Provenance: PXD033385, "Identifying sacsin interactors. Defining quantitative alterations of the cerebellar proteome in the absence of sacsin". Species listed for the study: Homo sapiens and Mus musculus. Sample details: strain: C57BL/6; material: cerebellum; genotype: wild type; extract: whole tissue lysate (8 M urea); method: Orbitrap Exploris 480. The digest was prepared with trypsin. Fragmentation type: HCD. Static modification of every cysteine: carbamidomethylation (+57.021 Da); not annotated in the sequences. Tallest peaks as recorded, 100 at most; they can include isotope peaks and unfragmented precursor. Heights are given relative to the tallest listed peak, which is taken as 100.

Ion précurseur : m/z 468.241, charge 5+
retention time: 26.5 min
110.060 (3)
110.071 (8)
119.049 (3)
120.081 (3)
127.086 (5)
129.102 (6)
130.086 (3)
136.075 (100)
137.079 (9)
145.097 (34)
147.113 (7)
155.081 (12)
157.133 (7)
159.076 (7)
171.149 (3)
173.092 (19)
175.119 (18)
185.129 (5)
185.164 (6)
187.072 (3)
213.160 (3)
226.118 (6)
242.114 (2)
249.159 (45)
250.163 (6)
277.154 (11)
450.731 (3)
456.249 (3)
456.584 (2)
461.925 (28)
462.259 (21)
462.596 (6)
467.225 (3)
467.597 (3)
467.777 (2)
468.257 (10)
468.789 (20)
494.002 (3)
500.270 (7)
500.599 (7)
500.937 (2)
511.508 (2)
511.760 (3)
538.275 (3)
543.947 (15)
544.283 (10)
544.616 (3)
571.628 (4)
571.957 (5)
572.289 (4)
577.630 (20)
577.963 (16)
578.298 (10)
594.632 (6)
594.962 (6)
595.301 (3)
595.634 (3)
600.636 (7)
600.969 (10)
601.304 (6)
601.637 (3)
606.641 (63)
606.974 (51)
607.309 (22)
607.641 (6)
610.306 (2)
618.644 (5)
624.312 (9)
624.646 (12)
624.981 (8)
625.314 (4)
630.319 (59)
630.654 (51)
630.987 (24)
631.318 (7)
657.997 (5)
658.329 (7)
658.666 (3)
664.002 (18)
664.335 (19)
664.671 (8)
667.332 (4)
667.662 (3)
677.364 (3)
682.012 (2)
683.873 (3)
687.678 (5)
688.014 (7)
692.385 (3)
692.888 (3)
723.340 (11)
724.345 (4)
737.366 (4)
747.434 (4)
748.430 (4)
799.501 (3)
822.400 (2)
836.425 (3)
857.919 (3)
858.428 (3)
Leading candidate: YLATASTMDHARHGFLPRHR, 0.99
Mods: none | Chemical formula: C102H157N35O27S | Calculated mass: 2336.1709 Da | Share of listed intensity explained: 73% | Bond coverage: 9 of 19 | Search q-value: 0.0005
Assignments:
imm H: 110.07
imm F: 120.08
imm Y: 136.08
imm Y+i: 137.08
internal AT-CO: 145.10
internal AT-H2O: 155.08
internal LA-CO: 157.13
internal AS: 159.08
internal AT: 173.09
y1: 175.12
internal LA: 185.13
a2: 249.16
a2+i: 250.16
b2: 277.15
y11^3: 461.93
y11^3+i: 462.26
y11^3+2i: 462.60
y12^3: 500.27
y13^3: 543.95
y13^3+i: 544.28
y13^3+2i: 544.62
y14^3: 577.63
y14^3+i: 577.96
y14^3+2i: 578.30
y15^3: 606.64
y15^3+i: 606.97
y15^3+2i: 607.31
y15^3+3i: 607.64
y16^3: 630.32
y16^3+i: 630.65
y16^3+2i: 630.99
y16^3+3i: 631.32
y17^3: 664.00
y17^3+i: 664.34
y17^3+2i: 664.67
y11-NH3^2: 683.87
y18^3: 687.68
y18^3+i: 688.01
y11^2: 692.39
y11^2+i: 692.89